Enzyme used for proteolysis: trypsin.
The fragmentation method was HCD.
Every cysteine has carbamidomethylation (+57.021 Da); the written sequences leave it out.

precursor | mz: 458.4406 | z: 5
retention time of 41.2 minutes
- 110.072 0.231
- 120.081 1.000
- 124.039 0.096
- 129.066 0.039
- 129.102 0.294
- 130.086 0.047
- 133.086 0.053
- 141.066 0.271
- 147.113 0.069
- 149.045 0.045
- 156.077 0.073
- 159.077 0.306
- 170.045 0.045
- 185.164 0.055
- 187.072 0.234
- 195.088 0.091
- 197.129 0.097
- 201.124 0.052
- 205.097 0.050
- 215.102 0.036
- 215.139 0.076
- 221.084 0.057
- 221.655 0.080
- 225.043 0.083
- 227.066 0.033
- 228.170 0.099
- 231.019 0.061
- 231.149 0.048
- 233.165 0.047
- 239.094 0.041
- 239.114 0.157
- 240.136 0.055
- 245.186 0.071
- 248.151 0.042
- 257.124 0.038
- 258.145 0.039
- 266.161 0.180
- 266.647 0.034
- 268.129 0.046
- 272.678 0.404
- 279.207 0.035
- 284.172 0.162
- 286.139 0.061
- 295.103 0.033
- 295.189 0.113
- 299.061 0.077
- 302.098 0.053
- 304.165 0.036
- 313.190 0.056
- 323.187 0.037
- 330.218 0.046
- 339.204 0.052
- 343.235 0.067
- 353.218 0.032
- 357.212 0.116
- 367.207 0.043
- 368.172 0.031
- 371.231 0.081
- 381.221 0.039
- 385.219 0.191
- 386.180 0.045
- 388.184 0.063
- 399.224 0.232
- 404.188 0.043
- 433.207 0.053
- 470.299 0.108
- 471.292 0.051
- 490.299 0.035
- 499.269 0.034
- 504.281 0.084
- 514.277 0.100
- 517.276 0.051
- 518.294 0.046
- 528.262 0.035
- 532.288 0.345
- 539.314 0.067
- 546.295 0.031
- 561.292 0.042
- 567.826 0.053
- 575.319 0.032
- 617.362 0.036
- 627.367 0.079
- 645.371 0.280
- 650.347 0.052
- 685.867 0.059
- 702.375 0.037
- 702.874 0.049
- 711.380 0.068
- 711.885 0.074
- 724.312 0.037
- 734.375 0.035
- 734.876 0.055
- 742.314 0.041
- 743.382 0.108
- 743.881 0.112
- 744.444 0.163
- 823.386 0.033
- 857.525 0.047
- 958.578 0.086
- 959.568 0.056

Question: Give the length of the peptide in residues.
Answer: 20 residues.

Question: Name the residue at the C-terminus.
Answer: Lysine, i.e. K.

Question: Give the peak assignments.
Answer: 147.113 y1 +K; 284.172 y2 +H; 385.219 y3 +T; 532.288 y4 +F; 266.647 y4^2+; 645.371 y5 +L; 323.187 y5^2+; 744.444 y6 +V; 857.525 y7 +I; 958.578 y8 +T; 650.347 y11^2+ +M(+15.99)GH; 685.867 y12^2+ +A; 743.382 y13^2+ +D; 228.170 b2 +VK; 357.212 b3 +E; 470.299 b4 +I; 617.362 b5 +F; 129.102 y1-H2O; 130.086 y1-NH3; 266.161 y2-H2O; 367.207 y3-H2O; 514.277 y4-H2O; 627.367 y5-H2O; 539.314 y9-H2O^2+; 567.826 y10-H2O^2+; 711.380 y13-CH4SO^2+; 734.375 y13-H2O^2+; 734.876 y13-NH3^2+; 339.204 b3-H2O; 159.077 internal GE-CO; 187.072 internal GE; 195.088 internal GH; 197.129 internal TI-H2O; 205.097 internal FG; 215.139 internal TI; 239.114 internal HT; 240.136 internal KE-H2O; 258.145 internal KE; 302.098 internal GED; 353.218 internal KEI-H2O; 368.172 internal FTH-H2O; 371.231 internal KEI; 386.180 internal FTH; 499.269 internal LFTH; 518.294 internal KEIF; 110.072 H immonium; 120.081 F immonium; 711.885 y13-CH4SO^2+ M+1; 743.881 y13^2+ M+1

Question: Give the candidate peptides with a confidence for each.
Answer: VKEIFGEDAM(+15.99)GHTIVLFTHK
Estimated probability: 99%
Other possibilities: none

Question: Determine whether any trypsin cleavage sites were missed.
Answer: n = 1; after K2.

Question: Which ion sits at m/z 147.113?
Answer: Peak m/z 147.113 -> y1: the last residue (K), charge 1+.